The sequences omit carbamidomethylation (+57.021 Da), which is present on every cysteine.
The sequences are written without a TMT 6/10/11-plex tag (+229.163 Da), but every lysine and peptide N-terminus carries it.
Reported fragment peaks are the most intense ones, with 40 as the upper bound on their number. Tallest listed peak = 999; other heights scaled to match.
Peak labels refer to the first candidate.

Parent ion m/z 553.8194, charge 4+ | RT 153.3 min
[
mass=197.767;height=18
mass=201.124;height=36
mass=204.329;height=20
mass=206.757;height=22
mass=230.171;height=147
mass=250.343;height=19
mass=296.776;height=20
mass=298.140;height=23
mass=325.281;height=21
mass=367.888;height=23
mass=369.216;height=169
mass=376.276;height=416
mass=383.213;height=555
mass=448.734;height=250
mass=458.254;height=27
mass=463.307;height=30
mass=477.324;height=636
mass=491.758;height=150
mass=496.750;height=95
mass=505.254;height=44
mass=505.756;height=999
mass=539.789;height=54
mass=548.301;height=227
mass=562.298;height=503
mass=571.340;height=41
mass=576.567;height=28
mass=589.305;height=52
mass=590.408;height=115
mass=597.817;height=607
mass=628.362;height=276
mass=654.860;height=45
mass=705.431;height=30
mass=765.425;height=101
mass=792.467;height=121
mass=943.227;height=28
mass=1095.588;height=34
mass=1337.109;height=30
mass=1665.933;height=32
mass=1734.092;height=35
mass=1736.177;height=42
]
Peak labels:
mz,ion
376.276,y1 +K
477.324,y2 +T
590.408,y3 +L
705.431,y4 +D
792.467,y5 +S
458.254,b3 +NGG
571.340,b4 +L
628.362,b5 +G
765.425,b6 +H
383.213,b6^2+
448.734,b7^2+ +M
505.756,b8^2+ +N
562.298,b9^2+ +I
597.817,b10^2+ +A
496.750,b8-18^2+
589.305,b10-17^2+
201.124,LS internal
230.171,cleaved tag
Likeliest peptide: NGGLGHMNIALLSDLTK 0.99
Mods: only the fixed ones | Monoisotopic mass: 2211.2451 Da | Explained intensity: 82% | Backbone bonds with an ion: 13 of 16 | Protein: Thioredoxin-dependent peroxide reductase, mitochondrial (PRDX3, P30048) | Residues: 150-166

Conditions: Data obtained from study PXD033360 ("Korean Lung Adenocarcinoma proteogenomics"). Species of origin: Homo sapiens. Digestion enzyme: trypsin. The instrument was Q Exactive, and the fragmentation method was HCD.